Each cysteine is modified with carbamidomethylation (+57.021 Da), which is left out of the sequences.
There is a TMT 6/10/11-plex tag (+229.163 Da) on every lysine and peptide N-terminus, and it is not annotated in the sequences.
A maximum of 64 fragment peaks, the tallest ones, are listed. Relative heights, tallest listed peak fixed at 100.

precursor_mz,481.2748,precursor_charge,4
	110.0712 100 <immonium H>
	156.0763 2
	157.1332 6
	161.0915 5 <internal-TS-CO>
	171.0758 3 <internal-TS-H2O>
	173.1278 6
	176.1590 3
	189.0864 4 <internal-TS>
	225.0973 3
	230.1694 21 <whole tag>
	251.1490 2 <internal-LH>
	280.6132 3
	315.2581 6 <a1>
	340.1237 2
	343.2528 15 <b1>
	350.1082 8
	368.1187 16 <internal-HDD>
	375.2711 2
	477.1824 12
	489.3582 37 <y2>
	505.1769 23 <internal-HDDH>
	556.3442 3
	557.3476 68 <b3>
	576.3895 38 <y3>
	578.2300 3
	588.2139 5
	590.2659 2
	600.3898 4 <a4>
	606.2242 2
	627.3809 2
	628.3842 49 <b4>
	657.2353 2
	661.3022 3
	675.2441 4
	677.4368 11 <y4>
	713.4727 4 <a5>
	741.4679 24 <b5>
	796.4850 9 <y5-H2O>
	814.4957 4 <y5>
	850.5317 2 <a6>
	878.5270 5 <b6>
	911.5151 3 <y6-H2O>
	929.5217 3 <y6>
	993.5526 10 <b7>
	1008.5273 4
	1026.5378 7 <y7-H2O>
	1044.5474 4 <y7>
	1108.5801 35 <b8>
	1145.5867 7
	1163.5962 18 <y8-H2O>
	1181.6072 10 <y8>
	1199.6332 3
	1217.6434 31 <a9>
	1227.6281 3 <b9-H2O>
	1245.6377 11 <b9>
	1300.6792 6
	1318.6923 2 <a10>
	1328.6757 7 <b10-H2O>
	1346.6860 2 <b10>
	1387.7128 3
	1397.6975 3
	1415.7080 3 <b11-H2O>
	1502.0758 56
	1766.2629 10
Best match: IVDALHDDHTSLK (0.99)
Theoretical neutral mass: 1921.0675 Da; Matched intensity: 78%; Backbone bonds with an ion: 10 of 12; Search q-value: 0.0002; Precursor neutral mass: 1921.070 Da

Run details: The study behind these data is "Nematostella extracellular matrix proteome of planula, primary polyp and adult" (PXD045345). The specimen is from Nematostella vectensis. Sample conditions: material: decellularized mesoglea (extracellular matrix). Proteolytic enzyme: trypsin. MS/MS acquired on Q Exactive.